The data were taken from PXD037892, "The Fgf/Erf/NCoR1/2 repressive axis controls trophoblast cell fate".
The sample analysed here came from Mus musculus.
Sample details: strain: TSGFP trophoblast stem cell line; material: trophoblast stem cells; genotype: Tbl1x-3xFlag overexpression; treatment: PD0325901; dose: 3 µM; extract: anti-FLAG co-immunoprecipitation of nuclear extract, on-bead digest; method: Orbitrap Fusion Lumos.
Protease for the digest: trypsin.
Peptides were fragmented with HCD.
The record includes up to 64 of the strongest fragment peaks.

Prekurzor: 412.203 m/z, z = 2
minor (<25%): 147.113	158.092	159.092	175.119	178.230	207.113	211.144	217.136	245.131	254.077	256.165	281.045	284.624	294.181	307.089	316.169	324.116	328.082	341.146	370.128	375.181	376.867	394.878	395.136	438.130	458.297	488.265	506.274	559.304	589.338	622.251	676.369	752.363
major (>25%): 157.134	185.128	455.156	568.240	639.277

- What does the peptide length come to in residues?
  The peptide is 7 residues long.

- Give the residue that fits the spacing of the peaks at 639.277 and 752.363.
  The two peaks differ by 113.086; this matches leucine or isoleucine (L/I), residue mass 113.084.

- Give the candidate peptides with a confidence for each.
  ALAIMC[Methylthio]R
Confidence: 99%

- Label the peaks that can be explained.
  639.277 (y5) | 157.134 (a2) | 185.128 (b2) | 568.240 (y4) | 455.156 (y3) | 175.119 (y1) | 256.165 (b3) | 438.130 (y3-17) | 307.089 (y2-17) | 324.116 (y2) | 752.363 (y6) | 158.092 (y1-17) | 316.169 (int(AIM)) | 622.251 (y5-17) | 281.045 (int(MC[Methylthio])) | 217.136 (int(IM-28)) | 245.131 (int(IM)) | 284.624 (y4^2)

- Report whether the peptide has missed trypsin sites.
  No.

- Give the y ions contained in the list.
  y1, y2, y3, y4, y5 and y6.

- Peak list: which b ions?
  b2 and b3.

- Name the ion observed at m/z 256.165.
  What appears at m/z 256.165 is b3, namely the first 3 residues (ALA), charge 1+.